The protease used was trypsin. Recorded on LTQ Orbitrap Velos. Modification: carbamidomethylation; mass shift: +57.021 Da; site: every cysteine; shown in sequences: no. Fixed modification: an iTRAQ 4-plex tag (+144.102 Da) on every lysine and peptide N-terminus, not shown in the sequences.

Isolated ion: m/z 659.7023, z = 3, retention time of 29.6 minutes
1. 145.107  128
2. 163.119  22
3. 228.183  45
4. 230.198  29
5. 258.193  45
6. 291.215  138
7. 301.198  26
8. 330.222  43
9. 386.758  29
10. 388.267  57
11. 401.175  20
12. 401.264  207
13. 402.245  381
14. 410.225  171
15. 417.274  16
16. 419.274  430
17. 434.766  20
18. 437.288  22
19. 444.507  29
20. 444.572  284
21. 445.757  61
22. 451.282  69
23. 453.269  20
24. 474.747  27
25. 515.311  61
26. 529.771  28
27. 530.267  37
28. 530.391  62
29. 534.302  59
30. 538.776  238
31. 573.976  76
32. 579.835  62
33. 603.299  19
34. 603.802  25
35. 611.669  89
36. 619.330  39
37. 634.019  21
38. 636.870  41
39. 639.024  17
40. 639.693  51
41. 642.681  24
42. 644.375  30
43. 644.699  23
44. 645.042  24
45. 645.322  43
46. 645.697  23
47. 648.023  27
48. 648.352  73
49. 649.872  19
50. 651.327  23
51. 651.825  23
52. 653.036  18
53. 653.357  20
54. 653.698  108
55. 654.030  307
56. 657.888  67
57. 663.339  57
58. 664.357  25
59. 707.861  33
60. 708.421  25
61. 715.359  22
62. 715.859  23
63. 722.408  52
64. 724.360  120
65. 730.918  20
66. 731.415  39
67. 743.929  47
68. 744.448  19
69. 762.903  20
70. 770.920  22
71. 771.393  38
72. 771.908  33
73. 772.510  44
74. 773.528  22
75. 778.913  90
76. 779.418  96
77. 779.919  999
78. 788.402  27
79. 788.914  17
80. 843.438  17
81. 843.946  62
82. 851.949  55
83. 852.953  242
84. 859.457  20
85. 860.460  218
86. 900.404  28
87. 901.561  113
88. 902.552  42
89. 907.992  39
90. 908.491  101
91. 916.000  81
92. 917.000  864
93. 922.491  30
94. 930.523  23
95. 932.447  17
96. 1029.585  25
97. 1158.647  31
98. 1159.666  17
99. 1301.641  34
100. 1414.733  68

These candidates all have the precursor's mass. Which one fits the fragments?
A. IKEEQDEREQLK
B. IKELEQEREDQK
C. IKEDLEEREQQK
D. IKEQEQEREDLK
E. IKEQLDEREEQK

Answer: B
Count the b and y ions that match: 7 for A, 24 for B, 9 for C, 8 for D and 9 for E.

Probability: 99%
Ion assignments: 291.215 y1, 419.274 y2, 534.302 y3, 663.339 y4, 410.225 y5 2+, 474.747 y6 2+, 538.776 y7 2+, 603.299 y8 2+, 724.360 y10 2+, 860.460 y11 2+, 573.976 y11 3+, 258.193 b1, 530.391 b2, 330.222 b3 2+, 772.510 b4, 386.758 b4 2+, 901.561 b5, 451.282 b5 2+, 515.311 b6 2+, 1158.647 b7, 579.835 b7 2+, 657.888 b8 2+, 722.408 b9 2+, 779.919 b10 2+, 843.946 b11 2+, 401.264 y2-H2O, 402.245 y2-NH3, 645.322 y4-H2O, 529.771 y7-H2O 2+, 530.267 y7-NH3 2+, 1301.641 y9-NH3, 651.327 y9-NH3 2+, 715.359 y10-H2O 2+, 715.859 y10-NH3 2+, 851.949 y11-NH3 2+, 770.920 b10-H2O 2+, 771.393 b10-NH3 2+, 230.198 a1, 653.698 precursor-H2O 3+, 654.030 precursor-NH3 3+, 401.175 internal RED, 644.375 internal KELE, 145.107 cleaved tag, 603.802 y8 2+ isotope, 651.825 y9-NH3 2+ isotope, 771.908 b10-NH3 2+ isotope, 902.552 b5 isotope, 1159.666 b7 isotope